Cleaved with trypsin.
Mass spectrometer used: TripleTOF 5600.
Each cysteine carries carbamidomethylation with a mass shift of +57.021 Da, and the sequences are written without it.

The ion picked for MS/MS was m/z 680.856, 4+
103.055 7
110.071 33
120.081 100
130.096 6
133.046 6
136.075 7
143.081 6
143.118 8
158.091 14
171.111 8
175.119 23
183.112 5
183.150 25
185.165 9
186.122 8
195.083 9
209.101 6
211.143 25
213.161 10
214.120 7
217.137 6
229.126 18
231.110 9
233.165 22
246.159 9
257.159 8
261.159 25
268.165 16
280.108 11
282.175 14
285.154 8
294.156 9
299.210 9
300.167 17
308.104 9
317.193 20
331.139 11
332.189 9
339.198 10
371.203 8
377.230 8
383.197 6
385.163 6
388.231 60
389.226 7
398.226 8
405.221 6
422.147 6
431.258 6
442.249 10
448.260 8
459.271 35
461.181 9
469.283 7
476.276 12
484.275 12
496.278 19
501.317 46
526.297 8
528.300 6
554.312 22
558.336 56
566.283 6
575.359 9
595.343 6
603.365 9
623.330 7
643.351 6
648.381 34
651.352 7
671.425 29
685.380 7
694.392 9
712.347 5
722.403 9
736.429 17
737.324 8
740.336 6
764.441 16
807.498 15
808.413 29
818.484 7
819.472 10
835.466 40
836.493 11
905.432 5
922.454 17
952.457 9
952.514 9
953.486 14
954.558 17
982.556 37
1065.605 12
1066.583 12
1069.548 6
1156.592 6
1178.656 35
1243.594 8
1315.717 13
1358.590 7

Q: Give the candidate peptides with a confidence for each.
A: LFVHGPLAFPLGLDSSFNCFLAAAR [0.99]

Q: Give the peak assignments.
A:
110.071	immonium H
120.081	immonium F
143.081	int. AA
143.118	int. LG-CO
158.091	y1-NH3
171.111	int. LG
175.119	y1
183.150	int. PL-CO
211.143	int. PL
214.120	int. AAA
229.126	y2-NH3
233.165	a2
246.159	y2
261.159	b2
268.165	int. GPL
294.156	int. VHG
300.167	y3-NH3
308.104	int. CF
317.193	y3
371.203	y4-NH3
388.231	y4
422.147	int. FNC
496.278	int. PLGLD
501.317	y5
554.312	b5
648.381	y6
651.352	b6
764.441	b7
808.413	y7
835.466	b8
905.432	y8-NH3
922.454	y8
954.558	a9
982.556	b9
1243.594	y11
1358.590	y12

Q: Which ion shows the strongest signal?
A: The ion observed at m/z 120.081 is immonium F. It represents the immonium ion of phenylalanine.

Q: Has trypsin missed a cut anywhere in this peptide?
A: Zero.

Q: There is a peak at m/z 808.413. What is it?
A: m/z 808.413 is assigned as y7, that is, the last 7 residues (CFLAAAR), charge 1+.

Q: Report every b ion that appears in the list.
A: b2, b5, b6, b7, b8 and b9.